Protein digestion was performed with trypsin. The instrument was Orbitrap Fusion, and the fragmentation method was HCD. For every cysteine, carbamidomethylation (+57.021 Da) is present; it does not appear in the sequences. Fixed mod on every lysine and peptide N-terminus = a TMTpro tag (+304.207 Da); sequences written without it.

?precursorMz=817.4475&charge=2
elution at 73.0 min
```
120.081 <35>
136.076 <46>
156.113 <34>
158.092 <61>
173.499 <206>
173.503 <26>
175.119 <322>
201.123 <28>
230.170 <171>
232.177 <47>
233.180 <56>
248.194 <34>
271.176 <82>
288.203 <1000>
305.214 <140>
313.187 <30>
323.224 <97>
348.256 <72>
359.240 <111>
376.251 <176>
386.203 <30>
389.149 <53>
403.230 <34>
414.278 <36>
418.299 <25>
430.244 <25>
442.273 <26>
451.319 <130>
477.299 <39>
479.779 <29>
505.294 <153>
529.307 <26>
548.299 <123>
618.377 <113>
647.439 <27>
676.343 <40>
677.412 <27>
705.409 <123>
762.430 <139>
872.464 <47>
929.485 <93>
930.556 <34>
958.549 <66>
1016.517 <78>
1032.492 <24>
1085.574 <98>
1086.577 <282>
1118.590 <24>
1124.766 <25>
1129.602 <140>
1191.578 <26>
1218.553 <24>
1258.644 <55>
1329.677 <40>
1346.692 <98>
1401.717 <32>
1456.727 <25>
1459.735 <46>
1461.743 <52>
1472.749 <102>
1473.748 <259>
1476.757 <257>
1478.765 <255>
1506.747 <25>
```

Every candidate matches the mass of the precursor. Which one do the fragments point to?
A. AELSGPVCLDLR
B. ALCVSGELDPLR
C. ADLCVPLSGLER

(A)
How many b and y ions match? 17 for A, 5 for B and 3 for C.

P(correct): 0.99
Annotation:
  175.12 y1
  288.20 y2
  403.23 y3
  676.34 y5
  872.46 y7
  929.49 y8
  1016.52 y9
  1129.60 y10
  1258.64 y11
  376.25 b1
  505.29 b2
  618.38 b3
  705.41 b4
  762.43 b5
  958.55 b7
  1118.59 b8
  1346.69 b10
  158.09 y1-NH3
  271.18 y2-NH3
  386.20 y3-NH3
  348.26 a1
  477.30 a2
  677.41 a4
  930.56 a7
  201.12 int(LS)
  389.15 int(CLD)
  305.21 tag ion